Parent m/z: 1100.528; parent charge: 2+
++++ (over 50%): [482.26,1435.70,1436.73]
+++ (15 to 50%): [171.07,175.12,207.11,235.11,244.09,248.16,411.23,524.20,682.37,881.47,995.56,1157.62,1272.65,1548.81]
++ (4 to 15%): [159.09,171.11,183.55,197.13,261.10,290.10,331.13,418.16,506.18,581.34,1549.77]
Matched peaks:
y2: 248.16
y3: 411.23
y4: 482.26
y5: 581.34
y6: 682.37
y8: 881.47
y10: 1157.62
y11: 1272.65
y12: 1435.70
y13: 1548.81
b2: 235.11
b5: 524.20
b5-H2O: 506.18
a2: 207.11
int. VA: 171.11
int. DQ: 244.09
int. SSD: 290.10
int. SDQ: 331.13
int. SSDQ: 418.16
Suggested sequence: AYSSDQIYDYLAQTVAYTK 0.99
Calculated mass: 2199.0372 Da | Explained intensity: 70% | Bond coverage: 12 of 18 | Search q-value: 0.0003 | Protein match: Urea transporter (THAPSDRAFT_24250, B8C8U3) | Position in protein: 242-260 | Neutral mass: 2199.041 Da | Order taken from the database: A1-Y2, S3-D5, Y10-L11, A12-Q13, T18-K19

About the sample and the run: Log-phase biomass pooled from duplicate cultures; SDS/HEPES lysis, DTT/iodoacetamide, magnetic bead (SP3-like) cleanup, overnight trypsin digestion; reverse-phase LC-MS/MS on a Q Exactive, technical triplicate injections, spectral counting. The sample: organism: Thalassiosira pseudonana; strain: CCMP1335; material: whole cells; treatment: cobalt added (no zinc); time: log phase; medium: EDTA-buffered trace metal seawater medium. Digestion enzyme: trypsin. What were the spectra measured on? Q Exactive.